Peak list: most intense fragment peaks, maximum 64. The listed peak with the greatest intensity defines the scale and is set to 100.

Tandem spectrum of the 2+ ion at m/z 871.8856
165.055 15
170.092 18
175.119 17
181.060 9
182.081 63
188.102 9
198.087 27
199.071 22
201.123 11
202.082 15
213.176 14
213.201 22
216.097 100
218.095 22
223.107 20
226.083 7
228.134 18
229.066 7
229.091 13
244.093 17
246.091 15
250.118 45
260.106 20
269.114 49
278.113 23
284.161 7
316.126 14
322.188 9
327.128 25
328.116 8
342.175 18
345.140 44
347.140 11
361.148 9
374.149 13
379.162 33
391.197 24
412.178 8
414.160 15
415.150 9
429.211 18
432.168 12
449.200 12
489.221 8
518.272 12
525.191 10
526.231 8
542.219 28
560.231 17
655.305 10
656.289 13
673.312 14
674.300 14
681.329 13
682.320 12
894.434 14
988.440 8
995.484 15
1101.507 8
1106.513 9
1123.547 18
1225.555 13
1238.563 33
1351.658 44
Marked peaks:
182.081 → y1
269.114 → y2
216.097 → b2
345.140 → b3
432.168 → b4
560.231 → b5
673.312 → b6
988.440 → b9
1101.507 → b10
379.162 → y3-18
198.087 → b2-18
199.071 → b2-17
327.128 → b3-18
328.116 → b3-17
414.160 → b4-18
415.150 → b4-17
542.219 → b5-18
655.305 → b6-18
656.289 → b6-17
188.102 → a2
201.123 → internal IS
202.082 → internal SN
218.095 → internal NM-28
226.083 → internal NE-18
228.134 → internal NI
229.091 → internal NN
244.093 → internal NE
246.091 → internal NM
260.106 → internal MQ
316.126 → internal SNN
342.175 → internal NNI
347.140 → internal MQS
374.149 → internal NMQ
429.211 → internal ISNN
Best match: TNESQISNNINMQSY
ID confidence: 99%
Runners-up: none found
Modified residues: none; Chemical formula: C70H111N21O29S; Precursor error: -0.6 ppm; Explained intensity: 60%; Bonds covered: 9 of 14; Precursor neutral mass: 1741.757 Da; Specificity: one end was not made by the enzyme

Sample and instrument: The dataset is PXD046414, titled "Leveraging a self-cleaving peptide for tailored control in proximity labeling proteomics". The specimen is from Homo sapiens. Experimental condition: material: cells; extract: streptavidin pull-down of biotinylated proteins. The digestion used trypsin. Spectra were acquired on Q Exactive HF. Charge deconvolution was applied to those fragments whose charge was readable.